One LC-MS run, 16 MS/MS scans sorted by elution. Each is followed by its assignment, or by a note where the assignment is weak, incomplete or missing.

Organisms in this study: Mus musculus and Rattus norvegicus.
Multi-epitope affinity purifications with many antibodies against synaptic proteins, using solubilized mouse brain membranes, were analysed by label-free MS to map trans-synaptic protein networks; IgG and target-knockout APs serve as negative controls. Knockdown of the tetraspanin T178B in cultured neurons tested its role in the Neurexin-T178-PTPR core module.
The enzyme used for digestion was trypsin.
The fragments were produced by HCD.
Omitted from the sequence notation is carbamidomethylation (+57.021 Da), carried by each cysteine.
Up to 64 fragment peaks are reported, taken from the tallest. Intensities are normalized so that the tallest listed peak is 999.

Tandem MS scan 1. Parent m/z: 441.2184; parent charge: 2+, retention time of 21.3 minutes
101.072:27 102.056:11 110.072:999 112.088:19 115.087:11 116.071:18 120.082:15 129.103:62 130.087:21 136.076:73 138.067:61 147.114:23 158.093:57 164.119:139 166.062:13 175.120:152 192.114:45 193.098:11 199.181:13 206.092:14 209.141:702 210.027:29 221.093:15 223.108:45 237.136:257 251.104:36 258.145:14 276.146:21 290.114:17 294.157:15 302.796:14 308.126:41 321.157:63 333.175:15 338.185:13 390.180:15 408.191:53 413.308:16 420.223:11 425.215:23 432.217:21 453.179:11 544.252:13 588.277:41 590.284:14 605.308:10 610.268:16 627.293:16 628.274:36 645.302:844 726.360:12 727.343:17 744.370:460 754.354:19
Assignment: HVGYSYR
Assignment confidence: 0.99
Calculated monoisotopic mass: 880.4192 Da
Error: +3.5 ppm
Intensity explained: 86%
Peaks accounted for: H immonium at 110.07, R-NH3 immonium at 112.09, Y immonium at 136.08, y1-NH3 at 158.09, y1 at 175.12, GY-CO internal at 193.10, a2 at 209.14, GY internal at 221.09, YS-CO internal at 223.11, b2 at 237.14, YS internal at 251.10, b3-H2O at 276.15, GYS-H2O internal at 290.11, b3 at 294.16, GYS internal at 308.13, y2-NH3 at 321.16, y2 at 338.19, y3-NH3 at 408.19, y3 at 425.22, p-H2O^2 at 432.22, b5 at 544.25, y4 at 588.28, y5-H2O at 627.29, y5-NH3 at 628.27, y5 at 645.30, y6-H2O at 726.36, y6-NH3 at 727.34, y6 at 744.37

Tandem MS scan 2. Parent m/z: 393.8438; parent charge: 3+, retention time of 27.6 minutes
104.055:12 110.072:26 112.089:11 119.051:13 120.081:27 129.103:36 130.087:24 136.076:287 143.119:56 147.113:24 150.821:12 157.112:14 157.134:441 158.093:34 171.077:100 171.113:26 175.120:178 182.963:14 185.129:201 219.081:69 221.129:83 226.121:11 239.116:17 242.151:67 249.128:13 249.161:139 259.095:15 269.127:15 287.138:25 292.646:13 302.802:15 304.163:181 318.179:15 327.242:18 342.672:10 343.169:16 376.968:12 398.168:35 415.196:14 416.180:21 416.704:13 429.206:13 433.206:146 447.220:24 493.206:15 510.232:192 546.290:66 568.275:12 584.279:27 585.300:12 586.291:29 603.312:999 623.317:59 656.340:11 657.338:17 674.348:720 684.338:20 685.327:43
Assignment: DMTFTHEGNK
Assignment confidence: 0.90
Calculated monoisotopic mass: 1178.5026 Da
Error: +5.9 ppm
Intensity explained: 8%
Peaks accounted for: M immonium at 104.06, H immonium at 110.07, F immonium at 120.08, y1-H2O at 129.10, y1-NH3 at 130.09, y1 at 147.11, a2 at 219.08, y5^2 at 292.65, y3 at 318.18, y6^2 at 343.17, y7^2 at 416.70, y4-H2O at 429.21, y4 at 447.22, y5 at 584.28, y6 at 685.33

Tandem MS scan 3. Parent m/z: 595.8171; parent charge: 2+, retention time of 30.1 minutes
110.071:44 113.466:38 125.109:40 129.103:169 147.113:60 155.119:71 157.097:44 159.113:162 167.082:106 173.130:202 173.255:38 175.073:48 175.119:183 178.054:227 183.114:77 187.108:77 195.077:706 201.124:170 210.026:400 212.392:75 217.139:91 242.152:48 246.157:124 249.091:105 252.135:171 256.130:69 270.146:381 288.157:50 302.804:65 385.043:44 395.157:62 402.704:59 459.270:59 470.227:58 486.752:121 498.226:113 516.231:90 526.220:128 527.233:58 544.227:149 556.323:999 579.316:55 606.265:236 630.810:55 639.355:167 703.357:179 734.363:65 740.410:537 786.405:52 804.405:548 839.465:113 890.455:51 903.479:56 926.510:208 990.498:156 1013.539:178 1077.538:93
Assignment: LSSVTM[Oxidation]PNVAR
Assignment confidence: 0.99
Calculated monoisotopic mass: 1189.6125 Da
Error: +6.0 ppm
Intensity explained: 57%
Peaks accounted for: SV-CO internal at 159.11, a2 at 173.13, SS internal at 175.07, y1 at 175.12, b2-H2O at 183.11, SV internal at 187.11, b2 at 201.12, y2 at 246.16, TM[Oxidation] internal at 249.09, b3-H2O at 270.15, b3 at 288.16, y7^2 at 402.70, y4 at 459.27, y9-H2O^2 at 486.75, y5 at 556.32, y6-CH4SO at 639.36, y6 at 703.36, y7-CH4SO at 740.41, y7-H2O at 786.41, y7 at 804.41, y8 at 903.48, y9-CH4SO at 926.51, y9 at 990.50, y10-CH4SO at 1013.54, y10 at 1077.54

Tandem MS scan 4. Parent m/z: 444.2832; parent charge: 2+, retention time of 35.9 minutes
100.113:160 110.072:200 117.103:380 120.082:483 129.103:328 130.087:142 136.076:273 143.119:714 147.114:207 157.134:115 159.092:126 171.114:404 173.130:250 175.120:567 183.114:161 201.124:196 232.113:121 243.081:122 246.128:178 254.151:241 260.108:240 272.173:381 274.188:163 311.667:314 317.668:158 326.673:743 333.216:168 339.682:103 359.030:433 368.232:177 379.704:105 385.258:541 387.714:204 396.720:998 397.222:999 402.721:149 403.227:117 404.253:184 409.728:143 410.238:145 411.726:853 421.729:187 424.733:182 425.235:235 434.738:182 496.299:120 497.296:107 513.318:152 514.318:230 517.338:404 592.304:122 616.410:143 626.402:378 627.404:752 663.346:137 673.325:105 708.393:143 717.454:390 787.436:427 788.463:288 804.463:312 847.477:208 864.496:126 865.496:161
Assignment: VATVLASVK
Assignment confidence: 0.99
Calculated monoisotopic mass: 886.5488 Da
Error: +3.5 ppm
Intensity explained: 18%
Peaks accounted for: y1-H2O at 129.10, y1-NH3 at 130.09, a2 at 143.12, y1 at 147.11, b2 at 171.11, b3-H2O at 254.15, y3 at 333.22, y4 at 404.25, y5 at 517.34, y6 at 616.41, y7 at 717.45

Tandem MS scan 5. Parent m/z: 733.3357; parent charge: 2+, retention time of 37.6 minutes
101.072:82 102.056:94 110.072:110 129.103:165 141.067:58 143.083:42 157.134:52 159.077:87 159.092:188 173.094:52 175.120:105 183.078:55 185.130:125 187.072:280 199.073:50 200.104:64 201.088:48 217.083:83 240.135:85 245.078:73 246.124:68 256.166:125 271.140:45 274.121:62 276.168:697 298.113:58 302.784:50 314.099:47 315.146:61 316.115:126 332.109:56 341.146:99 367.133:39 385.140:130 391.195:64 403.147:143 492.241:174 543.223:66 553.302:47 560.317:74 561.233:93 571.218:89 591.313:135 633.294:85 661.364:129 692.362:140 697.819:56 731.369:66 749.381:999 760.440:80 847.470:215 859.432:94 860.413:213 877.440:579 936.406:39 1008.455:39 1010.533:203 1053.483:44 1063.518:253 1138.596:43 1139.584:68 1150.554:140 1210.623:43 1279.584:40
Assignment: ADESWQGTVTDTR
Assignment confidence: 0.99
Calculated monoisotopic mass: 1464.6481 Da
Error: +6.0 ppm
Intensity explained: 68%
Peaks accounted for: Q immonium at 101.07, E immonium at 102.06, a2 at 159.08, W immonium at 159.09, y1 at 175.12, b2 at 187.07, ES-H2O internal at 199.07, ES internal at 217.08, DE internal at 245.08, SW-CO internal at 246.12, SW internal at 274.12, y2 at 276.17, DES-H2O internal at 314.10, WQ internal at 315.15, b3 at 316.12, DES internal at 332.11, b4-H2O at 385.14, y3 at 391.20, b4 at 403.15, y4 at 492.24, b5-H2O at 571.22, y5 at 591.31, y6 at 692.36, y12^2 at 697.82, y7-H2O at 731.37, y7 at 749.38, y8-H2O at 859.43, y8-NH3 at 860.41, y8 at 877.44, y9 at 1063.52, y10 at 1150.55
Another precursor seems to contribute: IAAAQYSVTGSAVAR, 2+, precursor 732.90. Ions: b2 at 185.13, b3 at 256.17, y6 at 560.32, y7 at 661.36, y9 at 847.47, y10 at 1010.53, y11 at 1138.60

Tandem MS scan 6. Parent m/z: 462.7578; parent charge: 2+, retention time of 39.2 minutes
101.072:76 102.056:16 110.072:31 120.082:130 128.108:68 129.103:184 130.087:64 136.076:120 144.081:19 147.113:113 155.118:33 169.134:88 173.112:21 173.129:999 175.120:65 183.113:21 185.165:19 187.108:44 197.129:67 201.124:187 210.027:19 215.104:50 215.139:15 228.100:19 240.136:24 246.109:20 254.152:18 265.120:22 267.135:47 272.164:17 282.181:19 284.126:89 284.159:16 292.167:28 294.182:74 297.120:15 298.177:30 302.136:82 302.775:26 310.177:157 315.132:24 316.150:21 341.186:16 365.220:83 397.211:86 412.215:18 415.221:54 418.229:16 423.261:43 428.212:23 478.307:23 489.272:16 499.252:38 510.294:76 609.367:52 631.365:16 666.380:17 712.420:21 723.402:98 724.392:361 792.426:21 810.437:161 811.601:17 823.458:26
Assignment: TVDVSLYK
Assignment confidence: 0.99
Calculated monoisotopic mass: 923.4964 Da
Error: +5.0 ppm
Intensity explained: 64%
Peaks accounted for: y1-H2O at 129.10, y1-NH3 at 130.09, Y immonium at 136.08, y1 at 147.11, a2 at 173.13, b2-H2O at 183.11, VS internal at 187.11, b2 at 201.12, VD internal at 215.10, DVS-H2O internal at 284.13, y2-H2O at 292.17, DVS internal at 302.14, y2 at 310.18, b3 at 316.15, b4-H2O at 397.21, b4 at 415.22, y3 at 423.26, y4 at 510.29, y5 at 609.37, y6 at 724.39, y7 at 823.46
Another precursor seems to contribute: ISGTSIAFK, 2+, precursor 462.27. Ions: y2 at 294.18, y3 at 365.22, y4 at 478.31, y6 at 666.38, y7 at 723.40, y8 at 810.44

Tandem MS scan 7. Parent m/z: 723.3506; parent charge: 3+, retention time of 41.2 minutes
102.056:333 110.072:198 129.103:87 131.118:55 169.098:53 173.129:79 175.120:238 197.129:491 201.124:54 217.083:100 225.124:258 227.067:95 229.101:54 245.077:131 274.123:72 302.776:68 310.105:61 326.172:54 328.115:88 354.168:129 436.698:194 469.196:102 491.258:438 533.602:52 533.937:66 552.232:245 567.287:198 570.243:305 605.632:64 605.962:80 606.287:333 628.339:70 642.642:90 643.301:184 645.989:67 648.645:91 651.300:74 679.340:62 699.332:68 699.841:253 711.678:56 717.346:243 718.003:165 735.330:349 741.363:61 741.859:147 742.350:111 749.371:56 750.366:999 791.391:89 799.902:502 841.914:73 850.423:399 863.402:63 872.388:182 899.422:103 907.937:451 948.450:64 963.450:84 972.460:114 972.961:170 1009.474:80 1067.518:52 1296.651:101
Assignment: [Gln->pyro-Glu]-QLEDTVTLRQEHEDSTQR
Assignment confidence: 0.99
Calculated monoisotopic mass: 2167.0142 Da
Error: +7.3 ppm
Intensity explained: 80%
Protein: Serine/threonine-protein kinase MRCK beta (Cdc42bpb, Q7TT49)
Location: 510-527
Peaks accounted for: E immonium at 102.06, H immonium at 110.07, TV-CO internal at 173.13, y1 at 175.12, a2 at 197.13, TV internal at 201.12, DT internal at 217.08, b2 at 225.12, ED-H2O internal at 227.07, ED internal at 245.08, a3 at 326.17, b3 at 354.17, y7^2 at 436.70, b4 at 469.20, y4 at 491.26, b5-H2O at 552.23, b5 at 570.24, y15^3 at 605.63, y15^3 M+1 at 605.96, y5 at 606.29, y10^2 at 643.30, y16^3 at 648.65, b6-H2O at 651.30, y11^2 at 699.84, y6 at 735.33, y12-H2O^2 at 741.36, y12-NH3^2 at 741.86, y12^2 at 750.37, y13-NH3^2 at 791.39, y13^2 at 799.90, y14-NH3^2 at 841.91, y14^2 at 850.42, y7 at 872.39, y15-NH3^2 at 899.42, y15^2 at 907.94, y16-H2O^2 at 963.45, y16^2 at 972.46, y16^2 M+1 at 972.96, b11 at 1296.65

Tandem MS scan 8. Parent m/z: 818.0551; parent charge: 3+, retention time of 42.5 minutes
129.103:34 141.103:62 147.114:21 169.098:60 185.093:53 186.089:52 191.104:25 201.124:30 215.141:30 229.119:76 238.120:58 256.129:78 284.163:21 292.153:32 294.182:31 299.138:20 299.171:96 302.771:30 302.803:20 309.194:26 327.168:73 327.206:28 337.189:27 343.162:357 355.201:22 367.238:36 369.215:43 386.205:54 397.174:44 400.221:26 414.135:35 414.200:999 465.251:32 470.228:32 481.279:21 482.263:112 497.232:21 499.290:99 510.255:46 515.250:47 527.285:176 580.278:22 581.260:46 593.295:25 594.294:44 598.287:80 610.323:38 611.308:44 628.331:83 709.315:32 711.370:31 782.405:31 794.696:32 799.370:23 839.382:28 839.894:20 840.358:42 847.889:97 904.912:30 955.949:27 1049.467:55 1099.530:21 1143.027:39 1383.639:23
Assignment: APSVSTTNPSQGEDLKMDEGNFK
Assignment confidence: 0.99
Calculated monoisotopic mass: 2451.1224 Da
Error: +8.6 ppm
Intensity explained: 20%
Protein: Neural cell adhesion molecule 1 (Ncam1, A0A8I6ACD2)
Location: 1011-1033
Peaks accounted for: y1-H2O at 129.10, a2 at 141.10, y1 at 147.11, b2 at 169.10, b3-H2O at 238.12, b3 at 256.13, y2 at 294.18, a4 at 327.21, b4-H2O at 337.19, b4 at 355.20, y4 at 465.25, y5 at 594.29, y6 at 709.32, y14^2 at 799.37, y15-NH3^2 at 839.38, y7 at 840.36, y15^2 at 847.89, y16^2 at 904.91, y19^2 at 1049.47

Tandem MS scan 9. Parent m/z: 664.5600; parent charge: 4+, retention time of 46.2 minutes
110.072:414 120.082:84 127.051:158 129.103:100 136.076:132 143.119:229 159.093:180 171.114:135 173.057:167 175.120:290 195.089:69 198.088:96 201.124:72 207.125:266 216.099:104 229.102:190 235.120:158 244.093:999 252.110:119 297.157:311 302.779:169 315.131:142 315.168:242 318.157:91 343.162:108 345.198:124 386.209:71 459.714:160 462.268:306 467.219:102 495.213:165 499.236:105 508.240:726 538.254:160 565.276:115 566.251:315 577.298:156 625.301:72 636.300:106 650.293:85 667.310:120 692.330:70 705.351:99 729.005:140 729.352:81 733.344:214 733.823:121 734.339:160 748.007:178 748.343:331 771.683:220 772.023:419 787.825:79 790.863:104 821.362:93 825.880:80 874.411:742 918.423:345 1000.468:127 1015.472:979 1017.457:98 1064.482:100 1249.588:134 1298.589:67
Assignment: GDAVAGWGGHPALGCPHPPEDDSSLR
Assignment confidence: 0.99
Calculated monoisotopic mass: 2654.1932 Da
Error: +6.7 ppm
Intensity explained: 69%
Protein: non-specific serine/threonine protein kinase (Lmtk3, F1LSB5)
Location: 709-734
Peaks accounted for: H immonium at 110.07, AV-CO internal at 143.12, W immonium at 159.09, AV internal at 171.11, b2 at 173.06, y1 at 175.12, GH internal at 195.09, SL internal at 201.12, HP-CO internal at 207.13, a3 at 216.10, HP internal at 235.12, b3 at 244.09, GGH internal at 252.11, a4 at 315.17, b4 at 343.16, y8^2 at 459.71, y4 at 462.27, y9-H2O^2 at 499.24, y9^2 at 508.24, y5 at 577.30, y11^2 at 625.30, y6 at 692.33, y20^3 at 729.01, y13^2 at 733.82, y21^3 at 748.01, y21^3 M+1 at 748.34, y22^3 at 771.68, y22^3 M+1 at 772.02, y7 at 821.36, y15^2 at 825.88, y16^2 at 874.41, y8 at 918.42, y9 at 1015.47, y11 at 1249.59

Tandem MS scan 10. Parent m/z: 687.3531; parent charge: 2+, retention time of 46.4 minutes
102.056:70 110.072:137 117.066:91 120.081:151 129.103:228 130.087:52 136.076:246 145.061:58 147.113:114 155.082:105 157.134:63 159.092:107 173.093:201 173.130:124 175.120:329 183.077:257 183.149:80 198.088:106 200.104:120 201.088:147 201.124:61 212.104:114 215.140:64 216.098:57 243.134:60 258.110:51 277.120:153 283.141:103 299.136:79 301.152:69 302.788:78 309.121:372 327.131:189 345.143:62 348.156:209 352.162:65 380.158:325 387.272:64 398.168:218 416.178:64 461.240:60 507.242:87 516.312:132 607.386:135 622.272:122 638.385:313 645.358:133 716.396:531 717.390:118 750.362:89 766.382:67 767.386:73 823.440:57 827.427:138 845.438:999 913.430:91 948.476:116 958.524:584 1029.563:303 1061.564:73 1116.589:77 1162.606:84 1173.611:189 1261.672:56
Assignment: EAGSAIEAEELVR
Assignment confidence: 0.99
Calculated monoisotopic mass: 1372.6834 Da
Error: +6.0 ppm
Intensity explained: 52%
Protein: Chondroitin sulfate proteoglycan 5 (Cspg5, Q9ERQ6)
Location: 35-47
Peaks accounted for: a1 at 102.06, GS-CO internal at 117.07, GS internal at 145.06, a2 at 173.09, y1 at 175.12, b2-H2O at 183.08, AGS-H2O internal at 198.09, b2 at 201.09, IE-CO internal at 215.14, AGS internal at 216.10, IE internal at 243.13, b3 at 258.11, b4-H2O at 327.13, b4 at 345.14, y3 at 387.27, b5-H2O at 398.17, b5 at 416.18, y4 at 516.31, y5 at 645.36, y6 at 716.40, y7-H2O at 827.43, y7 at 845.44, y8 at 958.52, y9 at 1029.56, y10 at 1116.59, y11 at 1173.61

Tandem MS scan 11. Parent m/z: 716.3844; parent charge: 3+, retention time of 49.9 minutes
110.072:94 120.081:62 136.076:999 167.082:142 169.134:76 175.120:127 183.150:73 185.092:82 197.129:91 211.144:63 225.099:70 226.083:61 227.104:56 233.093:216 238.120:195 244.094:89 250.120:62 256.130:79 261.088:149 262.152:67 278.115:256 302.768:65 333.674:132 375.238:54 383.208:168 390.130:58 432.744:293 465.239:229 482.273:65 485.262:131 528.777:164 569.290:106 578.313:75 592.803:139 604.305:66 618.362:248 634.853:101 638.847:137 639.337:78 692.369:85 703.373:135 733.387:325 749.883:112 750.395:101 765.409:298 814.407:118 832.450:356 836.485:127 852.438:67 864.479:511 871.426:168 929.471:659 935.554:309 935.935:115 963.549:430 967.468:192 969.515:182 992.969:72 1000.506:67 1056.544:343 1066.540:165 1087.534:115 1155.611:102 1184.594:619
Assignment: SRPPMPVVVPSAPEVQEATR
Assignment confidence: 0.99
Calculated monoisotopic mass: 2146.1205 Da
Error: +5.1 ppm
Intensity explained: 45%
Protein: Neogenin (Neo1, P97603)
Location: 1324-1343
Peaks accounted for: y1 at 175.12, PSA-H2O internal at 238.12, PSA internal at 256.13, b6^2 at 333.67, b7^2 at 383.21, b8^2 at 432.74, y8^2 at 465.24, b9^2 at 482.27, b5 at 569.29, y11^2 at 592.80, y5 at 604.31, y6 at 703.37, b7 at 765.41, y7-H2O at 814.41, a8 at 836.49, b8 at 864.48, y8 at 929.47, a9 at 935.55, b9 at 963.55, y9 at 1000.51, y10 at 1087.53, y11 at 1184.59
Another precursor seems to contribute: YNENEDDLVSHVDGSVISR, 3+, precursor 716.67. Ions: y2 at 262.15, b2 at 278.12, y3 at 375.24, y6 at 618.36, y7 at 733.39, y8 at 832.45, y9 at 969.52, y10 at 1056.54, y11 at 1155.61

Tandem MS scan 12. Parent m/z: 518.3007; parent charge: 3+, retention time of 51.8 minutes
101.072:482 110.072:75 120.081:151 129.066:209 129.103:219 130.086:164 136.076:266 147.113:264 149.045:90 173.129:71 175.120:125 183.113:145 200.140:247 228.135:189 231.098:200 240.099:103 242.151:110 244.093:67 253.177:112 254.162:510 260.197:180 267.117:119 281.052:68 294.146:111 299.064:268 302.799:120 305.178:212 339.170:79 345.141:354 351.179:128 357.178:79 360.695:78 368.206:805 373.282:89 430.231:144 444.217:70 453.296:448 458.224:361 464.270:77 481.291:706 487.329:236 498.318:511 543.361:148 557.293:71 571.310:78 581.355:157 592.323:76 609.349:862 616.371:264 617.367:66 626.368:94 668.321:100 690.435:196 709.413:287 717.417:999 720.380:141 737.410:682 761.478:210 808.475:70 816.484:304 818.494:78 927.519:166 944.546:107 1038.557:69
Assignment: RPNLQQVTENLIK
Assignment confidence: 0.99
Calculated monoisotopic mass: 1551.8733 Da
Error: +4.5 ppm
Intensity explained: 72%
Peaks accounted for: Q immonium at 101.07, y1-H2O at 129.10, y1-NH3 at 130.09, y1 at 147.11, NL-CO internal at 200.14, NL internal at 228.14, TE internal at 231.10, LQ internal at 242.15, EN internal at 244.09, b2 at 254.16, y2 at 260.20, b5^2 at 305.18, ENL-H2O internal at 339.17, TEN internal at 345.14, b3-NH3 at 351.18, ENL internal at 357.18, b6-NH3^2 at 360.70, b3 at 368.21, y3 at 373.28, a4 at 453.30, QVTE internal at 458.22, b4 at 481.29, y4 at 487.33, a5 at 581.36, b5-NH3 at 592.32, b5 at 609.35, y5 at 616.37, a6 at 709.41, y6 at 717.42, b6-NH3 at 720.38, b6 at 737.41, y7 at 816.48, y8-NH3 at 927.52, y8 at 944.55

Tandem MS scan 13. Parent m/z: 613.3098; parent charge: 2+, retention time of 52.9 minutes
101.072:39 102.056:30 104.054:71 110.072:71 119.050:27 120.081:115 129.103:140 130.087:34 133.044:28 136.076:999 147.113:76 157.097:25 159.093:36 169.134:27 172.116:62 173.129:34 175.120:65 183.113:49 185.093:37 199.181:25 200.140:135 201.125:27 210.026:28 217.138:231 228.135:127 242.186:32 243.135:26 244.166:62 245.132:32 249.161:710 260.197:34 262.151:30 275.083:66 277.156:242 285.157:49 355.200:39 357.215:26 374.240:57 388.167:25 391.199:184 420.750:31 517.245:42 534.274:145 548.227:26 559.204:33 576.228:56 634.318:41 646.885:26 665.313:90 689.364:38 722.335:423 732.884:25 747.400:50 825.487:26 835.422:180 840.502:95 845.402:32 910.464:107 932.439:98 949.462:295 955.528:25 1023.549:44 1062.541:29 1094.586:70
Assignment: YLNLGMCNLK
Assignment confidence: 0.80
Other contenders: YLNLGMCNIK (confidence 0.15)
Peaks accounted for (top candidate): M immonium at 104.05, y1-H2O at 129.10, y1-NH3 at 130.09, C(cam) immonium at 133.04, Y immonium at 136.08, y1 at 147.11, LN-CO internal at 200.14, LN internal at 228.14, y2-H2O at 242.19, a2 at 249.16, y2 at 260.20, CN internal at 275.08, b2 at 277.16, NLG internal at 285.16, y3-NH3 at 357.22, y3 at 374.24, CNL internal at 388.17, b3 at 391.20, y4-NH3 at 517.25, y4 at 534.27, y5 at 665.31, y6 at 722.34, y7 at 835.42, y8-NH3 at 932.44, y8 at 949.46, y9 at 1062.54
Another precursor seems to contribute: MLESPSVAIYIKDESR, 3+, precursor 613.32. Ions: y1 at 175.12, b2 at 245.13, y2 at 262.15, y5 at 634.32, y6 at 747.40, y7 at 910.46, y8 at 1023.55, y9 at 1094.59

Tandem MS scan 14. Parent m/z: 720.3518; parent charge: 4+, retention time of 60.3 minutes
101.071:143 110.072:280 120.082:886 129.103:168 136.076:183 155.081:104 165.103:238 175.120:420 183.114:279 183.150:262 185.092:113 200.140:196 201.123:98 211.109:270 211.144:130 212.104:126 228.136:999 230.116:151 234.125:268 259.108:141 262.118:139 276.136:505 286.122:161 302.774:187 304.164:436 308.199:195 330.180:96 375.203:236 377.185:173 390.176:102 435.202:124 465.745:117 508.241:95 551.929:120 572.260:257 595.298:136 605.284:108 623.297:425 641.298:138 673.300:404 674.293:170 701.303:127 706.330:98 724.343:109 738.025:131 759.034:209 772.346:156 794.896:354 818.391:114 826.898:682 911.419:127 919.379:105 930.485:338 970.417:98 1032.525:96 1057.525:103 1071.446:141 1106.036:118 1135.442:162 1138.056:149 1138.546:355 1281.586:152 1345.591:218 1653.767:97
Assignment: INFQTPGMLSHPPIPITDM[Oxidation]AEHMER
Assignment confidence: 0.99
Calculated monoisotopic mass: 2877.3612 Da
Error: +5.9 ppm
Intensity explained: 75%
Peaks accounted for: Q immonium at 101.07, H immonium at 110.07, F immonium at 120.08, PG internal at 155.08, y1 at 175.12, LS-H2O internal at 183.11, PI-CO internal at 183.15, a2 at 200.14, LS internal at 201.12, b2-NH3 at 211.11, PI internal at 211.14, QT-H2O internal at 212.10, b2 at 228.14, QT internal at 230.12, NF-CO internal at 234.13, NF internal at 262.12, FQ internal at 276.14, PGM internal at 286.12, y2 at 304.16, PPI internal at 308.20, b3 at 375.20, FQT internal at 377.19, NFQ internal at 390.18, y3 at 435.20, y4 at 572.26, b11-NH3^2 at 605.28, PGMLSH internal at 623.30, y11-CH4SO^2 at 641.30, y11^2 at 673.30, y5 at 701.30, y20^3 at 759.03, y6 at 772.35, y14-CH4SO^2 at 794.90, y14-NH3^2 at 818.39, y14^2 at 826.90, y7 at 919.38, y20-CH4SO^2 at 1106.04, y9 at 1135.44, y20^2 at 1138.06, y11-CH4SO at 1281.59, y11 at 1345.59

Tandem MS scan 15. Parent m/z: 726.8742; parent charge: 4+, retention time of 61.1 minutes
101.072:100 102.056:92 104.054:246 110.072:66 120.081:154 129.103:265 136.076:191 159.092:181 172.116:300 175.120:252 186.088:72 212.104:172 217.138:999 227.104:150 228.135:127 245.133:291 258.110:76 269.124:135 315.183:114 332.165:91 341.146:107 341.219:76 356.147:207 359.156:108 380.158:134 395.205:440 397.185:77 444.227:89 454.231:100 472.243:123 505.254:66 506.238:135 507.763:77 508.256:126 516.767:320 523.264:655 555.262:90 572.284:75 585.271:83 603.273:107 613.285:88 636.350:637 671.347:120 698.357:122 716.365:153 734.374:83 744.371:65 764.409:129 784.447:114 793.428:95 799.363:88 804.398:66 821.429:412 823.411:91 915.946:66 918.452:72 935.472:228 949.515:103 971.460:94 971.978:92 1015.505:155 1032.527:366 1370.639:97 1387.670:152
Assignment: MLSSTTILVQWKEPEEPNGQIQGYR
Assignment confidence: 0.99
Calculated monoisotopic mass: 2903.4487 Da
Error: +6.5 ppm
Intensity explained: 76%
Peaks accounted for: Q immonium at 101.07, E immonium at 102.06, M immonium at 104.05, Y immonium at 136.08, W immonium at 159.09, y1 at 175.12, GQ internal at 186.09, PN internal at 212.10, a2 at 217.14, EP internal at 227.10, VQ internal at 228.14, b2 at 245.13, PNG internal at 269.12, WK internal at 315.18, b3 at 332.17, EPN internal at 341.15, LVQ internal at 341.22, EPE internal at 356.15, y3 at 395.21, PNGQ internal at 397.19, WKE internal at 444.23, y4-H2O at 505.25, y4-NH3 at 506.24, y9-NH3^2 at 508.26, y9^2 at 516.77, y4 at 523.26, y10-H2O^2 at 572.28, y5 at 636.35, b7-H2O at 716.37, b7 at 734.37, y6 at 764.41, y7-NH3 at 804.40, y7 at 821.43, y15^2 at 915.95, y8-NH3 at 918.45, y8 at 935.47, y16-NH3^2 at 971.46, y9-NH3 at 1015.51, y9 at 1032.53, y12-NH3 at 1370.64, y12 at 1387.67

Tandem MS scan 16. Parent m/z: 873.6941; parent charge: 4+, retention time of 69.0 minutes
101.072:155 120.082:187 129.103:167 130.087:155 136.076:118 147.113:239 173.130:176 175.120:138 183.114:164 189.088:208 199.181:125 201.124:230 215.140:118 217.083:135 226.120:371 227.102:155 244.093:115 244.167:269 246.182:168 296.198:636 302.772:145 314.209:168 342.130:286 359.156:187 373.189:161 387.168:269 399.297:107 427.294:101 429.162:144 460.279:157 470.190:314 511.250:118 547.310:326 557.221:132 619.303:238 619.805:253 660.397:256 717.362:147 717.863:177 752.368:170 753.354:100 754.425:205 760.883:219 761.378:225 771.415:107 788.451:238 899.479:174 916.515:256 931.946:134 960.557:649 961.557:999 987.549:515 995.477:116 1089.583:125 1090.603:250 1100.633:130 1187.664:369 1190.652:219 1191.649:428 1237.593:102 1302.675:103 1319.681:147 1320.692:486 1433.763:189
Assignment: SEPQFIQLDSHGNPVSPEDQVSLAQQISDVVK
Assignment confidence: 0.90
Calculated monoisotopic mass: 3490.7216 Da
Error: +7.4 ppm
Intensity explained: 34%
Peaks accounted for: Q immonium at 101.07, F immonium at 120.08, y1-H2O at 129.10, y1-NH3 at 130.09, y1 at 147.11, y3^2 at 173.13, a2 at 189.09, b2 at 217.08, y2 at 246.18, PED internal at 342.13, PQF internal at 373.19, SPED internal at 429.16, y4 at 460.28, PEDQ internal at 470.19, y5 at 547.31, y6 at 660.40, y7 at 788.45, y8-NH3 at 899.48, y8 at 916.52, y9 at 987.55, y10 at 1100.63, y11 at 1187.66